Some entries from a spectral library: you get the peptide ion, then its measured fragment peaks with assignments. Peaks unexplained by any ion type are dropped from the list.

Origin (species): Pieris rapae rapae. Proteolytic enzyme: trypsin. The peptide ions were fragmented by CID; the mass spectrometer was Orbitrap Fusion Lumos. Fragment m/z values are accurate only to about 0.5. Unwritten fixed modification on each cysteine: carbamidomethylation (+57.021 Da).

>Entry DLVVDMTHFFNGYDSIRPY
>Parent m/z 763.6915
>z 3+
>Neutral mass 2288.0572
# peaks
m/z 279.07 (276) [y2]
m/z 689.29 (150) [b12^2]
m/z 770.49 (222) [b13^2]
m/z 827.79 (393) [b14^2]
m/z 918.81 (160) [b16-18^2]
m/z 928.01 (194) [b16^2]
m/z 1006.03 (1000) [b17^2]
m/z 1084.40 (228) [y9]
$$$$
Match confidence: 99%